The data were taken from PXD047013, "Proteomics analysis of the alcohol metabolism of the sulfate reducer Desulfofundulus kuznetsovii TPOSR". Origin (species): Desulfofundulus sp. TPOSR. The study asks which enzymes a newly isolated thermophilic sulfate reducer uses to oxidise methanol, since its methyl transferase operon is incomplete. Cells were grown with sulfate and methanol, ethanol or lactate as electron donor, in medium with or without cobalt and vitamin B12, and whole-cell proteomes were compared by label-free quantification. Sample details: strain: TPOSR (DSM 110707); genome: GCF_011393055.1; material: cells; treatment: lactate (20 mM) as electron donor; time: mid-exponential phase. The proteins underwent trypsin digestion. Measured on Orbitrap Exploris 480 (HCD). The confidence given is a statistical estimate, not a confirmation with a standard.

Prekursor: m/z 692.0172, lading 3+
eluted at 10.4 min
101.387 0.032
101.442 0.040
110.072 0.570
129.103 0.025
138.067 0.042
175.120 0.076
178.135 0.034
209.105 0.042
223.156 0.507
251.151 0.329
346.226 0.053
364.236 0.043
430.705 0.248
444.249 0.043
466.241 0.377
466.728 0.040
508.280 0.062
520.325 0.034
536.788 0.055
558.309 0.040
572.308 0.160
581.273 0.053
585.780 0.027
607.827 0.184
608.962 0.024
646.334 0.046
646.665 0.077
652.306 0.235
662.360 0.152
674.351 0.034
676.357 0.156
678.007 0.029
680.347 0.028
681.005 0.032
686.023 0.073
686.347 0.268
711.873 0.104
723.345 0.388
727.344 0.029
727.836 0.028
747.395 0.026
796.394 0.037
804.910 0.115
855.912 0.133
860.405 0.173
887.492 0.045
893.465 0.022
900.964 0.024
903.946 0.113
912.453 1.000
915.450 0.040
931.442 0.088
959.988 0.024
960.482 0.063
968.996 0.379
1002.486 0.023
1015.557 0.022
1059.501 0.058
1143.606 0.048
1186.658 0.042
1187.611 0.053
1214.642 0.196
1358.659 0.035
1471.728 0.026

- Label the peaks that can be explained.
  175.12: y1
466.24: y4
581.27: y5
652.31: y6
723.35: y7
860.41: y8
430.71: y8++
931.44: y9
1002.49: y10
1059.50: y11
727.34: y14++
855.91: y16++
912.45: y17++
969.00: y18++
646.33: y18+++
251.15: b2
364.24: b3
887.49: b7
444.25: b7++
1015.56: b8
508.28: b8++
536.79: b9++
1143.61: b10
572.31: b10++
1214.64: b11
607.83: b11++
676.36: b12++
711.87: b13++
747.40: b14++
804.91: b15++
903.95: y17-NH3++
959.99: y18-H2O++
960.48: y18-NH3++
346.23: b3-H2O
796.39: b15-NH3++
223.16: a2
1186.66: a11
686.02: precursor-H2O+++
686.35: precursor-NH3+++
209.11: int AH
110.07: imm H
646.67: y18+++ isotope

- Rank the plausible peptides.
  HILTRHEQGAAHAADGYAR
ID confidence: high, 99%